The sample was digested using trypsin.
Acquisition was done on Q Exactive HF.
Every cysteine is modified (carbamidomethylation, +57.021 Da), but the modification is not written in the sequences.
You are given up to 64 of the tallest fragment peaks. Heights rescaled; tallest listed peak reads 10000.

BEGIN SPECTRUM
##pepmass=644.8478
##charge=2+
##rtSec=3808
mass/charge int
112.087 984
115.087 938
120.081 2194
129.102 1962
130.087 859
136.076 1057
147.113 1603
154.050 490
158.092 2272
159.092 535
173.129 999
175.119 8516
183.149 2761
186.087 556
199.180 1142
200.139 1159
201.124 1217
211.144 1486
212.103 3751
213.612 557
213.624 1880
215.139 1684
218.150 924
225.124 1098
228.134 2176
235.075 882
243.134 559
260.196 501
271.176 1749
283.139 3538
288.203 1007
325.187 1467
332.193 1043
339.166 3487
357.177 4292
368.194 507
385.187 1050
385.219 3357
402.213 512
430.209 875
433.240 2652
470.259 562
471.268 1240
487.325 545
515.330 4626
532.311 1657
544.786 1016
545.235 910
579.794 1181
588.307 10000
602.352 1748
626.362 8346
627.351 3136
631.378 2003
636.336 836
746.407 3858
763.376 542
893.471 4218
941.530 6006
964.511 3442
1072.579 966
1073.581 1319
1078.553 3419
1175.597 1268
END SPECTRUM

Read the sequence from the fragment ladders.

Precursor m/z 644.8478, charge 2+, neutral mass 1287.681 Da.

In the y series, reading runs from the C-terminus and begins at water plus a proton (19.018):
y1 147.113: +128.095 = K
y2 218.150: +71.037 = A
y3 332.193: +114.043 = N
y4 433.240: +101.047 = T
y5 532.311: +99.071 = V
y6 631.378: +99.067 = V
y7 746.407: +115.029 = D
y8 893.471: +147.064 = F
y9 964.511: +71.040 = A
y10 1078.553: +114.042 = N
y11 1175.597: +97.044 = P
Remaining mass between the last y ion and MH+: 113.09 = L/I

b-ion series, N-terminus onward, starting at 1.007 (a proton):
b2 211.144: +210.137 = tentatively L/I + P, order unknown
b3 325.187: +114.043 = N

The peptide in the match is IPNAFDVVTNAK, at 1287.682 Da by calculation. Caveat: nothing in these steps tells L from I.

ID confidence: 99%
Peak labels: 588.31 [y11 2+], 893.47 [y8], 746.41 [y7], 283.14 [internal PNA], 964.51 [y9], 1078.55 [y10], 183.15 [a2], 433.24 [y4], 120.08 [immonium F], 631.38 [y6], 129.10 [y1-H2O], 532.31 [y5], 147.11 [y1], 211.14 [b2], 325.19 [b3], 1175.60 [y11], 201.12 [y2-NH3], 579.79 [y11-NH3 2+], 200.14 [y2-H2O], 332.19 [y3], 218.15 [y2], 545.24 [internal PNAFD], 430.21 [internal PNAF], 130.09 [y1-NH3], 636.34 [precursor-NH3 2+]